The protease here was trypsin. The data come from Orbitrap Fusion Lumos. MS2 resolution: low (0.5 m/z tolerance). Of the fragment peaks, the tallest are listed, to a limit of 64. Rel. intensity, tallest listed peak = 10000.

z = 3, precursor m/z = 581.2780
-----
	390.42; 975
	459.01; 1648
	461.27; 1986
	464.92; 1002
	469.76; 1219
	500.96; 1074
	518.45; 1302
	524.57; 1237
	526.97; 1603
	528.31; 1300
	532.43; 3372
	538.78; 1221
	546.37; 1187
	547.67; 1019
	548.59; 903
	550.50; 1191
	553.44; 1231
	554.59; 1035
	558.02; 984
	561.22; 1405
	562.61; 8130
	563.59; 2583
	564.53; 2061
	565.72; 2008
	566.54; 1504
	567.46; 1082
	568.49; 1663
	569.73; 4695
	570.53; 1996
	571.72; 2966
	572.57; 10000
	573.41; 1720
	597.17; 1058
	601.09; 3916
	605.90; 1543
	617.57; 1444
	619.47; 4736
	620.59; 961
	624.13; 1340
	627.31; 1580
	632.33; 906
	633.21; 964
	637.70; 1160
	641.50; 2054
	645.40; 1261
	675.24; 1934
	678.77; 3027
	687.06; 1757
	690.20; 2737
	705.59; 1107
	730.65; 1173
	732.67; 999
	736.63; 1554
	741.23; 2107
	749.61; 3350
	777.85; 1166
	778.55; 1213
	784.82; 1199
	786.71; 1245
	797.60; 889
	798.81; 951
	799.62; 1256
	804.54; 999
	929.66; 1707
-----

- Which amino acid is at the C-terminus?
  R (arginine).

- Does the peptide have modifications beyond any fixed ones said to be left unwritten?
  Modifications to report: none.

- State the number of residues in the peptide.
  Peptide length = 16 residues.

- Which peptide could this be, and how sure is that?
  KDEEFFAANASAQASR
Posterior probability: 99%
Competing matches: -

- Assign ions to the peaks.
  461.27 [y4]; 469.76 [b8^2+]; 526.97 [b9^2+]; 532.43 [y5]; 547.67 [y11^2+]; 562.61 [b10^2+]; 605.90 [b11^2+]; 619.47 [y6]; 620.59 [y6 isotope]; 641.50 [b12^2+]; 705.59 [b13^2+]; 804.54 [y8]

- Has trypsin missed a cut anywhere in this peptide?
  Count: 1. Location: after K1.

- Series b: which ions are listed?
  b8, b9, b10, b11, b12 and b13.